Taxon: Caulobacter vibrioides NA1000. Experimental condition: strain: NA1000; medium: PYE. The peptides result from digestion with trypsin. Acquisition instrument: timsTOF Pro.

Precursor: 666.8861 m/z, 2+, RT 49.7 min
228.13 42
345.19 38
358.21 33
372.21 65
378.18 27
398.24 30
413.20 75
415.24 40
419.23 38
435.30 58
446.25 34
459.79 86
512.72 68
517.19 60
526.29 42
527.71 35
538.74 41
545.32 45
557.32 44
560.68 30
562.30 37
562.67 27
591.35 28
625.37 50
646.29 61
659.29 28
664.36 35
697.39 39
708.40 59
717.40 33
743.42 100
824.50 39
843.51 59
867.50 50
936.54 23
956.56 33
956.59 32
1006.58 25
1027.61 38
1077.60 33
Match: AAIAAAGVPVFAFK [85%]
Mods: none
Chemical formula: C65H101N15O15
Precursor error: -1.9 ppm
Matched intensity: 12%
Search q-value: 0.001
Protein: Adenosylhomocysteinase (ahcY, Q9ABH0)
Protein's organism: Caulobacter vibrioides
Neutral mass: 1331.758 Da
Termini: one end was not made by the enzyme
Peaks accounted for: y6 = 708.40 | b8 = 625.37 | b7 = 526.29 | y11 = 1077.60 | b5 = 398.24